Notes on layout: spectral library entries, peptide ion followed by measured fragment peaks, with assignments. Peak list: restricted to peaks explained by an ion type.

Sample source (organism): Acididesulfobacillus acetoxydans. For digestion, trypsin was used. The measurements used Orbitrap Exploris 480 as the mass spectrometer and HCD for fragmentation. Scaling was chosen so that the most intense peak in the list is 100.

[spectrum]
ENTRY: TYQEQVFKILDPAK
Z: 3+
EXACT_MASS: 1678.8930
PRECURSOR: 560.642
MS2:
- productMz 1030.629, relInt 8, annotation y9
- productMz 931.563, relInt 17, annotation y8
- productMz 789.935, relInt 8, annotation y13(2+)
- productMz 708.897, relInt 21, annotation y12(2+) M+1
- productMz 708.401, relInt 19, annotation y12(2+)
- productMz 699.893, relInt 29, annotation y12-NH3(2+)
- productMz 699.396, relInt 17, annotation y12-H2O(2+)
- productMz 656.400, relInt 7, annotation y6
- productMz 644.374, relInt 10, annotation y11(2+)
- productMz 315.205, relInt 58, annotation y3
- productMz 265.121, relInt 10, annotation b2
- productMz 258.112, relInt 7, annotation internal QE
- productMz 237.124, relInt 100, annotation a2
- productMz 218.151, relInt 7, annotation y2
- productMz 147.114, relInt 21, annotation y1
- productMz 136.076, relInt 51, annotation imm Y
- productMz 129.103, relInt 31, annotation y1-H2O
- productMz 120.082, relInt 10, annotation imm F
- productMz 102.056, relInt 8, annotation imm E
- productMz 101.072, relInt 15, annotation imm Q
Confidence: secure, 99%

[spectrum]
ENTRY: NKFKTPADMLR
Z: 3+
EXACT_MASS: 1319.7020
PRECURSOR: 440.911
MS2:
- productMz 803.411, relInt 34, annotation y7
- productMz 702.364, relInt 100, annotation y6
- productMz 605.308, relInt 47, annotation y5
- productMz 534.275, relInt 82, annotation y4
- productMz 466.248, relInt 20, annotation y8(2+)
- productMz 435.237, relInt 21, annotation p-NH3(3+)
- productMz 419.248, relInt 51, annotation y3
- productMz 351.685, relInt 45, annotation y6(2+)
- productMz 175.120, relInt 92, annotation y1
- productMz 158.094, relInt 26, annotation y1-NH3
- productMz 120.081, relInt 39, annotation imm F
Confidence: secure, 99%

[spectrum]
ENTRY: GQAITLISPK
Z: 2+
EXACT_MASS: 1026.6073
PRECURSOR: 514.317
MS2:
- productMz 842.532, relInt 9, annotation y8
- productMz 771.500, relInt 5, annotation y7
- productMz 658.417, relInt 7, annotation y6
- productMz 331.200, relInt 3, annotation y3
- productMz 257.126, relInt 5, annotation b3
- productMz 244.167, relInt 3, annotation y2
- productMz 186.088, relInt 100, annotation b2
- productMz 169.062, relInt 16, annotation b2-NH3
- productMz 158.094, relInt 4, annotation a2
- productMz 129.103, relInt 10, annotation y1-H2O
Confidence: secure, 99%

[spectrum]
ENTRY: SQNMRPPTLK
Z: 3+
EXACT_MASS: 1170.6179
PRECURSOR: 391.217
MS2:
- productMz 555.354, relInt 29, annotation y5
- productMz 542.803, relInt 13, annotation y9(2+)
- productMz 534.291, relInt 73, annotation y9-NH3(2+)
- productMz 478.773, relInt 100, annotation y8(2+)
- productMz 470.261, relInt 19, annotation y8-NH3(2+)
- productMz 421.754, relInt 22, annotation y7(2+)
- productMz 402.194, relInt 17, annotation internal NMR
- productMz 260.199, relInt 14, annotation y2
- productMz 216.099, relInt 32, annotation b2
- productMz 147.114, relInt 58, annotation y1
- productMz 130.087, relInt 39, annotation y1-NH3
- productMz 129.103, relInt 77, annotation y1-H2O
Confidence: secure, 99%